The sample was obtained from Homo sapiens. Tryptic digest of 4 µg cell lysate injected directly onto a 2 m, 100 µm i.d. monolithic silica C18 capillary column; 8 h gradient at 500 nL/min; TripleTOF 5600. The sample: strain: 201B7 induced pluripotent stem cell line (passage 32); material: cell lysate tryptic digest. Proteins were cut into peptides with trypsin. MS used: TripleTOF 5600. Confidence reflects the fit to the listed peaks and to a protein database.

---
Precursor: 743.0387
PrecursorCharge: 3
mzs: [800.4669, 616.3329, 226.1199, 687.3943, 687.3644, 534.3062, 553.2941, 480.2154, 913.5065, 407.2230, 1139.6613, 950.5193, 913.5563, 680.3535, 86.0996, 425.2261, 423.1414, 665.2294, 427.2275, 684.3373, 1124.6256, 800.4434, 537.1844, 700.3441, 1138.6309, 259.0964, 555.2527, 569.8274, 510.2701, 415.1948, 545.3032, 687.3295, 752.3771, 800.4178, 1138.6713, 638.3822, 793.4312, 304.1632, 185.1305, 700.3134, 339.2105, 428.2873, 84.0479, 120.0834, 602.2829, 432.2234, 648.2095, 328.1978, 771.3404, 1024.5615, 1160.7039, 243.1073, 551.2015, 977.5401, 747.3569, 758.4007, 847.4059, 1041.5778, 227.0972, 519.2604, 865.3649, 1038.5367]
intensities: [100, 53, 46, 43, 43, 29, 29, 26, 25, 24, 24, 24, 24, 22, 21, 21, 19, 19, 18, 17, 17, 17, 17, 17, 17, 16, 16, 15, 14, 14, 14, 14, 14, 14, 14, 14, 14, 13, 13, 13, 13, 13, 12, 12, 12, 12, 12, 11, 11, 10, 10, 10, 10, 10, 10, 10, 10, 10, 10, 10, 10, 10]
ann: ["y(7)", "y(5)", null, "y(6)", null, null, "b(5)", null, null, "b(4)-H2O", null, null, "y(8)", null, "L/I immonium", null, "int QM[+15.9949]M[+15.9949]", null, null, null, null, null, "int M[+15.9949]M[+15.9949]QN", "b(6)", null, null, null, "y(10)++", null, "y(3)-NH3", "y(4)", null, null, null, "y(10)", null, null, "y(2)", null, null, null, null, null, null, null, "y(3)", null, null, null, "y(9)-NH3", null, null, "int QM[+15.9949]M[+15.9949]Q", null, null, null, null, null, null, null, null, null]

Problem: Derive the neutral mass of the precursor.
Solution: 2226.094 Da, where the mass equals 3 times (m/z − 1.00728).

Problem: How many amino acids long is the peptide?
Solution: Its length is 19 residues.

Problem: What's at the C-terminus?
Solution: R (arginine).

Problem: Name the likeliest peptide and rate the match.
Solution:
* [-17.0265]-QLTVQM[+15.9949]M[+15.9949]QNPQILAALQER (confidence 99%)

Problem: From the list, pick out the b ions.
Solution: b5 and b6.

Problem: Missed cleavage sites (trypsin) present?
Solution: None present.